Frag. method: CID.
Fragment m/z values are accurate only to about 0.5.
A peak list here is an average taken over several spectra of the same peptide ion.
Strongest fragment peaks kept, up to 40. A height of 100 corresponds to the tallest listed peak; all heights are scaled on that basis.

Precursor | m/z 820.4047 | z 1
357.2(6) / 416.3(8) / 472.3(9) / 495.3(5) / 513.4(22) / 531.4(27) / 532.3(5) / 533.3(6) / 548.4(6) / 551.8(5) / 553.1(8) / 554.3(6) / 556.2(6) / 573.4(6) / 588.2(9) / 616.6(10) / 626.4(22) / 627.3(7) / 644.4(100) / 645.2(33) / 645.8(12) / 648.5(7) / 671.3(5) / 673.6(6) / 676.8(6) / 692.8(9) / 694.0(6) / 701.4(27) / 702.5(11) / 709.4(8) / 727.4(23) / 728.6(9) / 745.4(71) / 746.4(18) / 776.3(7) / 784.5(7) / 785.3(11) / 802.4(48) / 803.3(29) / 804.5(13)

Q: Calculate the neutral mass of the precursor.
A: 819.397 Da; that is (m/z − 1.00728) times 1.

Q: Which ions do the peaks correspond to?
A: 416.3 is b(4)+, 513.4 is b(5)-H2O+, 531.4 is b(5)+, 532.3 is b(5)+ M+1, 626.4 is b(6)-H2O+, 627.3 is b(6)-H2O+ M+1, 644.4 is b(6)+, 727.4 is b(7)-H2O+, 728.6 is b(7)-H2O+ M+1, 745.4 is b(7)+, 746.4 is b(7)+ M+1, 802.4 is precursor-H2O+

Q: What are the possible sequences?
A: ATDKDITG [0.99]

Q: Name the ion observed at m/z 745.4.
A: Ion: b(7)+. m/z: 745.4. Corresponds to the first 7 residues (ATDKDIT), charge 1+.

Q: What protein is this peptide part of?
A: Ribosyldihydronicotinamide dehydrogenase [quinone] (NQO2, P16083), residues 51 to 58.